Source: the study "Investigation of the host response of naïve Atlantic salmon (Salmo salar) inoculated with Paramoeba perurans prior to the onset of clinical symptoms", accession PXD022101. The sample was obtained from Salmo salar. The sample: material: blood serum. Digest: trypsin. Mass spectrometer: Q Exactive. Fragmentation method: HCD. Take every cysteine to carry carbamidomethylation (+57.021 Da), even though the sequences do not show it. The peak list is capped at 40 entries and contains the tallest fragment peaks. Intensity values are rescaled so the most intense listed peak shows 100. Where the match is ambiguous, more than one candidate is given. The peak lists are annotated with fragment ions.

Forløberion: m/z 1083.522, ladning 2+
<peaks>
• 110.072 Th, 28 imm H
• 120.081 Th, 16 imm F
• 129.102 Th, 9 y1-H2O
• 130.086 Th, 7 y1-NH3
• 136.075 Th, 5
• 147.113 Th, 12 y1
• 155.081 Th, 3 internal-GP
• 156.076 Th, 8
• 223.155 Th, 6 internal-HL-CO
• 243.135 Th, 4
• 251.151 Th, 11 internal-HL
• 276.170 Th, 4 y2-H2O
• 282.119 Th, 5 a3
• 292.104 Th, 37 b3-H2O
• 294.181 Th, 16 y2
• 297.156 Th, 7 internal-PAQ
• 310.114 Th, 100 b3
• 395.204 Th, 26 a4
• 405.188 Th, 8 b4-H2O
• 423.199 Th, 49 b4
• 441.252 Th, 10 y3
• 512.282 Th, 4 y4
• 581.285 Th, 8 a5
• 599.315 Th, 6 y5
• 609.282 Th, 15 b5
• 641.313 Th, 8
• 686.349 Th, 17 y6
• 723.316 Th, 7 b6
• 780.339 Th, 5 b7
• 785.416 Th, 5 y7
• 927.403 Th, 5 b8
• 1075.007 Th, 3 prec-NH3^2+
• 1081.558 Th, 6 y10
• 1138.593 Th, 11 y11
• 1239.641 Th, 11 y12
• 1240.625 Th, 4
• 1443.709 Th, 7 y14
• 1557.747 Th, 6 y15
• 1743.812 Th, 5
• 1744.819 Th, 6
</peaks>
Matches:
#1 GDHLWNGFTGPAQVSSAFFK	99%
Modified residues: none; Formula: C101H140N26O28; Theoretical neutral mass: 2165.0330 Da; Bonds covered: 15 of 19; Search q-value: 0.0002; Protein match: Hemopexin (hpxb, A0A1S3MVQ2)